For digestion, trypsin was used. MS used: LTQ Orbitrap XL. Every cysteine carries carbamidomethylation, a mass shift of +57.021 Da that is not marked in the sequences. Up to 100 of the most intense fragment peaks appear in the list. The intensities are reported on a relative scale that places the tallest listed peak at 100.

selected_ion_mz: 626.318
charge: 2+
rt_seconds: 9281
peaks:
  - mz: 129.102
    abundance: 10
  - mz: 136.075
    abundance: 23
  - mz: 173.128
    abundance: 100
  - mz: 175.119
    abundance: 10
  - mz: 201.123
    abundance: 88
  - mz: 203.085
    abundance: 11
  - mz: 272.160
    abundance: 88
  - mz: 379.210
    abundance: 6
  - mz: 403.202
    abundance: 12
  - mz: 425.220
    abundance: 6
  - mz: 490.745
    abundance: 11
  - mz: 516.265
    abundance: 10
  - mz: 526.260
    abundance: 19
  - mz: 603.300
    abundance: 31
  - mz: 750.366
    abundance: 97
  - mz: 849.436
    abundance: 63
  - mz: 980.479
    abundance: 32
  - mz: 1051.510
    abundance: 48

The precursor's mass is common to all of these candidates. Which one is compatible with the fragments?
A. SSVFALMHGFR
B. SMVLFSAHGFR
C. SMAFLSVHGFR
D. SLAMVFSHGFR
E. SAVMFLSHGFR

D
b and y ions with a match: 3 for A, 3 for B, 3 for C, 14 for D and 4 for E.

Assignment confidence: confident, 99%
Explained peaks: 175.119 -> y1; 379.210 -> y3; 516.265 -> y4; 603.300 -> y5; 750.366 -> y6; 849.436 -> y7; 425.220 -> y7²⁺; 980.479 -> y8; 490.745 -> y8²⁺; 1051.510 -> y9; 526.260 -> y9²⁺; 201.123 -> b2; 272.160 -> b3; 403.202 -> b4; 173.128 -> a2; 203.085 -> internal-AM